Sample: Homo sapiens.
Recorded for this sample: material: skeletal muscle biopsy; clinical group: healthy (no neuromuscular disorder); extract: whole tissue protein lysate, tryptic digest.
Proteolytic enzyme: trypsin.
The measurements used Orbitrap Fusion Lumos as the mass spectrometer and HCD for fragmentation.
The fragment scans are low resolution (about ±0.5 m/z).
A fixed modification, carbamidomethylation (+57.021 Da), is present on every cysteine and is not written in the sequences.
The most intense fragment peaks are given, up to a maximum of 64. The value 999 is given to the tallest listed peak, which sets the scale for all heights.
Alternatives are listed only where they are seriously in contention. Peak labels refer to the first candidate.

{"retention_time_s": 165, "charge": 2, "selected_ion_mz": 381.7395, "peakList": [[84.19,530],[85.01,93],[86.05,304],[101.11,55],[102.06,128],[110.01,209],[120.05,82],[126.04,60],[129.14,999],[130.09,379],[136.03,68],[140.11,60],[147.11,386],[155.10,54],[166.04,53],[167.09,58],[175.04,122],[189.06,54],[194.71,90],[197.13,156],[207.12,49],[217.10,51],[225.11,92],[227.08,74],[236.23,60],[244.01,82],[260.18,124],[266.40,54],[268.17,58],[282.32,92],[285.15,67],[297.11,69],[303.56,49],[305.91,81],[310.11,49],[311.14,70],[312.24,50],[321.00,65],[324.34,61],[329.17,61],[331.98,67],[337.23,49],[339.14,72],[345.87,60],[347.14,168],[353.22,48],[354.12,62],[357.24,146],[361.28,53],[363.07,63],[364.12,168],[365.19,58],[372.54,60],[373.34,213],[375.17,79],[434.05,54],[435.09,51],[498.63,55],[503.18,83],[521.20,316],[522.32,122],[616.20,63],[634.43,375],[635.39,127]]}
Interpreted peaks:
m/z 147.11: y1 +K
m/z 260.18: y2 +L
m/z 347.14: y3 +S
m/z 521.20: y5 +SS
m/z 634.43: y6 +L
m/z 503.18: b5
m/z 129.14: y1-H2O
m/z 225.11: b2-NH3
m/z 311.14: b3-H2O
m/z 101.11: a1
m/z 86.05: Imm-L/I
m/z 522.32: y5 13C
m/z 635.39: y6 13C
Sequences that fit:
1) KLSSSLK | 99%
Calculated monoisotopic mass: 761.4647 Da
Precursor mass error: -0.3 ppm
Bond coverage: 5 of 6
Protein match: Obscurin (OBSCN, Q5VST9)
Position in protein: 1021-1027
Protein's organism: Homo sapiens
Neutral mass: 761.464 Da